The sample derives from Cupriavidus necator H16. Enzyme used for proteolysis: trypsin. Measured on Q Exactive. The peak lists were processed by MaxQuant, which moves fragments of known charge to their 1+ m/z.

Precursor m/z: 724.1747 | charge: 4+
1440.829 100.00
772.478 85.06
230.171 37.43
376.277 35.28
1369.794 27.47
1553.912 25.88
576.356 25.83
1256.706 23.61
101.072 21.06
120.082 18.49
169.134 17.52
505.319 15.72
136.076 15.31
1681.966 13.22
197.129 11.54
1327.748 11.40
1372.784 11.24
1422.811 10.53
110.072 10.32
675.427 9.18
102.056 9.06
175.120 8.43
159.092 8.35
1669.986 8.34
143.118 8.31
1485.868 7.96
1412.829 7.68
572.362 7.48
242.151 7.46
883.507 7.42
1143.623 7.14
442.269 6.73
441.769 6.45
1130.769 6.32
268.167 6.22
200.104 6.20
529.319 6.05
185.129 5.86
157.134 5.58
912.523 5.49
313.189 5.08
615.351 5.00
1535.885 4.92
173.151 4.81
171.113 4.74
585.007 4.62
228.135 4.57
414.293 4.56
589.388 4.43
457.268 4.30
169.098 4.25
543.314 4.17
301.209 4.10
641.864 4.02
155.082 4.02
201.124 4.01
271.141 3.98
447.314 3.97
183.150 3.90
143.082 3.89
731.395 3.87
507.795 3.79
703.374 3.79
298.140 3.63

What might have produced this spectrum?
- ALSAK(tmt)DAQELLAIQAAAVQPVAEK(tmt) - confident

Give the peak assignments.
imm. Q 101.072
imm. E 102.056
int. AA 143.082
int. AV-CO 143.118
a_2 157.134
int. PV-CO 169.134
int. AV 171.113
b_2 185.129
int. PV 197.129
int. AQ 200.104
int. LS 201.124
int. VQ 228.135
whole tag 230.171
int. IQ 242.151
int. PVA 268.167
int. QAA 271.141
int. AIQ 313.189
y_1 376.277
y_6-H2O++ 441.769
y_6-H2O++ isotope 442.269
y_2 505.319
b_8++ 507.795
y_3 576.356
y_4 675.427
y_5 772.478
y_6-NH3 883.507
b_16++ 912.523
b_9 1143.623
b_10 1256.706
b_11 1369.794
a_12 1412.829
b_12-H2O 1422.811
b_12 1440.829
b_13 1553.912
b_14 1681.966

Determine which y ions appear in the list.
y1, y2, y3, y4 and y5.

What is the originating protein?
Phasin (phaP1, Q0KBV4), residues 55 to 78.

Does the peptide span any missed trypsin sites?
Number missed: 1, directly after K5.